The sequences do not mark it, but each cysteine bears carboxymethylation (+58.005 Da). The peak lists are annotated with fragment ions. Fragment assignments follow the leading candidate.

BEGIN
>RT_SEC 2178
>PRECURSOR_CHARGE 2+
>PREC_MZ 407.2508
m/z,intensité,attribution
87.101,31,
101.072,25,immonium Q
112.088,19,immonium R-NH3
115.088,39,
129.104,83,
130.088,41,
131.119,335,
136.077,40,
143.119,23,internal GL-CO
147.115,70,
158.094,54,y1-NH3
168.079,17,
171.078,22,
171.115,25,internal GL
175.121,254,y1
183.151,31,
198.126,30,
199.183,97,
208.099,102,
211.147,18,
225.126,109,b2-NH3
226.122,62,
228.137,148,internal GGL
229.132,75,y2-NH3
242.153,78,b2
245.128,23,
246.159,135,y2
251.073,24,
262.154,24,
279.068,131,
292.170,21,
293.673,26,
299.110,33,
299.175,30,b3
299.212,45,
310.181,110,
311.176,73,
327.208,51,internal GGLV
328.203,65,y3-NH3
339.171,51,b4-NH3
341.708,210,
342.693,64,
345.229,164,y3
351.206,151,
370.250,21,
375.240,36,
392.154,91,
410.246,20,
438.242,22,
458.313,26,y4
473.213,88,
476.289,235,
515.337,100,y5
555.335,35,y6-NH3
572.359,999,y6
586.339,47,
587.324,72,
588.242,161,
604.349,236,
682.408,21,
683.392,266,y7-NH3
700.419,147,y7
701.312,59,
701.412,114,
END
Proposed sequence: LQGGLVAR
Estimated probability: 99%
Calculated monoisotopic mass: 812.4868 Da
Error: +0.3 ppm
Matched intensity: 48%
Bonds covered: 7 of 7

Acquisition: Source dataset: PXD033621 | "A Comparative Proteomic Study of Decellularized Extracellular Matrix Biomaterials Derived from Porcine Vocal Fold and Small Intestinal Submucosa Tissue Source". The sample was taken from Sus scrofa. The sample: material: small intestinal submucosa; treatment: decellularized (commercial). Protein digestion was performed with trypsin. Acquisition was done on Orbitrap Fusion.